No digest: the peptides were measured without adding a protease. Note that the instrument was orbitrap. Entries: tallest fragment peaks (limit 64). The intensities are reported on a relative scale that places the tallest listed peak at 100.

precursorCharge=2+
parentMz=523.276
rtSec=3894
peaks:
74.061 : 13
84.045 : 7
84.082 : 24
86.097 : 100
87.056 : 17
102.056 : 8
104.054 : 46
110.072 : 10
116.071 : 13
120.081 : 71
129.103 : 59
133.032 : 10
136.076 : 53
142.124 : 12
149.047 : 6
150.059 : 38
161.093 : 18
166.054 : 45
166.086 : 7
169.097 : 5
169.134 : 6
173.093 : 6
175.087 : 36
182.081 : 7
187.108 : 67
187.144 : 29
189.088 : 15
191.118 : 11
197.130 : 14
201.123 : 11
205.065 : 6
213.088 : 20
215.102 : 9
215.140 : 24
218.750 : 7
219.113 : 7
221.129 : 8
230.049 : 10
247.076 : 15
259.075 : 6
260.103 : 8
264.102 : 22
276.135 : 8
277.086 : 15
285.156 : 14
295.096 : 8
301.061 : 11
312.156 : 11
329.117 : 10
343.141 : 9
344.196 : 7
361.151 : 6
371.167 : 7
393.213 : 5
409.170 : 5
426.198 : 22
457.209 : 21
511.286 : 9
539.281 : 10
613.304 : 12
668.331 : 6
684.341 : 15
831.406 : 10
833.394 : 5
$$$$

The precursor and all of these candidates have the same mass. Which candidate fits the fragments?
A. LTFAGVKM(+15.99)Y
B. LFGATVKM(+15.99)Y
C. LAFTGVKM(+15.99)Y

LTFAGVKM(+15.99)Y, listed as A.

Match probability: 0.99
Peak annotations: 182.081: y(1); 329.117: y(2); 457.209: y(3); 613.304: y(5); 684.341: y(6); 831.406: y(7); 215.140: b(2); 393.213: y(3)-CH4SO; 197.130: b(2)-H2O; 344.196: b(3)-H2O; 187.144: a(2); 276.135: FAG internal; 74.061: imm T; 84.082: imm K-NH3; 86.097: imm L/I; 104.054: imm M; 120.081: imm F; 136.076: imm Y